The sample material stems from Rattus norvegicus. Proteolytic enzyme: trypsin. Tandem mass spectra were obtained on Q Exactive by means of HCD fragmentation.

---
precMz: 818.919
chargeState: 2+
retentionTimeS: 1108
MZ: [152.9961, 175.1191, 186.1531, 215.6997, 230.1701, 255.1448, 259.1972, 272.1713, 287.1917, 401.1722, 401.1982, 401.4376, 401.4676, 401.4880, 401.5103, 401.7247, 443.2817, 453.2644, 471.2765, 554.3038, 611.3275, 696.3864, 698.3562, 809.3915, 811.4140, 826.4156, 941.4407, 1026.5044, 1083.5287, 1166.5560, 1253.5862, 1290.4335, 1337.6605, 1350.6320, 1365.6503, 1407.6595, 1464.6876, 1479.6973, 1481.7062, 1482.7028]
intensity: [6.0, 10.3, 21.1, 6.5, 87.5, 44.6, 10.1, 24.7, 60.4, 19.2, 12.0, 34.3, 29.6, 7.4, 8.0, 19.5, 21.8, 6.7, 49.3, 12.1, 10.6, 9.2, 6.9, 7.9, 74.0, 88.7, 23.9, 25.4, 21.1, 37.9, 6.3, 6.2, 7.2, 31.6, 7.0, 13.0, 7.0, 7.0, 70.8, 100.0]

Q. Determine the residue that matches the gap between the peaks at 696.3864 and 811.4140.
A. With a residue mass of 115.0269, aspartate (D) matches the gap of 115.0276.

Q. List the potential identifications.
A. [TMT6plex]-GPSPQDQSGPGGAPR
Certainty: firm

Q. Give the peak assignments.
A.
175.1191	y(1)
272.1713	y(2)
554.3038	y(6)
611.3275	y(7)
698.3562	y(8)
826.4156	y(9)
941.4407	y(10)
1166.5560	y(12)
1253.5862	y(13)
1350.6320	y(14)
287.1917	b(1)
471.2765	b(3)
696.3864	b(5)
811.4140	b(6)
1026.5044	b(8)
1083.5287	b(9)
1365.6503	b(13)
255.1448	y(2)-NH3
809.3915	y(9)-NH3
453.2644	b(3)-H2O
259.1972	a(1)
443.2817	a(3)
1337.6605	a(13)
230.1701	intact tag

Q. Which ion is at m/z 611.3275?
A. For m/z 611.3275, the assignment is y(7): the last 7 residues (GPGGAPR), charge 1+.

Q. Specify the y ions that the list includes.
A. y1, y2, y6, y7, y8, y9, y10, y12, y13 and y14.

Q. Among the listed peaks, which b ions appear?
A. b1, b3, b5, b6, b8, b9 and b13.